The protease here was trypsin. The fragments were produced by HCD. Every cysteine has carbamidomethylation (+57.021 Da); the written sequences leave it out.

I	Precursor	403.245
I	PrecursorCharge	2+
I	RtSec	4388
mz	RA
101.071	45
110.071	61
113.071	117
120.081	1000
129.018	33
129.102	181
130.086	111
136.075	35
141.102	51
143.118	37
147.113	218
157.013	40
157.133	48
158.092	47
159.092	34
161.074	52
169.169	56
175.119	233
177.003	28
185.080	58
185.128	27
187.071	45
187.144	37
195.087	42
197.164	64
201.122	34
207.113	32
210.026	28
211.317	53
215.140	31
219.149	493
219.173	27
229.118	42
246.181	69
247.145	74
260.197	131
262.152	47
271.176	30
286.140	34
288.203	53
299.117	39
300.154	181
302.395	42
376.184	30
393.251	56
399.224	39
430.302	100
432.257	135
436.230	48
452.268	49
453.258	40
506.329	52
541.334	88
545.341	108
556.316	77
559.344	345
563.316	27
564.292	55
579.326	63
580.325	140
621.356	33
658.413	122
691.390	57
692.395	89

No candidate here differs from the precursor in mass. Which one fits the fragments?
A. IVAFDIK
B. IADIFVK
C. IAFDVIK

Result: B, IADIFVK. Ion matches (b and y): 3 for A, 8 for B and 5 for C.

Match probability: 0.98
Peak annotations: 147.11 [y1] | 246.18 [y2] | 393.25 [y3] | 506.33 [y4] | 621.36 [y5] | 692.40 [y6] | 185.13 [b2] | 300.15 [b3] | 129.10 [y1-18] | 130.09 [y1-17] | 157.13 [a2] | 120.08 [imm. F]
Looks chimeric with: FVEGLLK (2+), giving 247.15 [b2] | 260.20 [y2] | 376.18 [b3] | 430.30 [y4] | 559.34 [y5] | 658.41 [y6]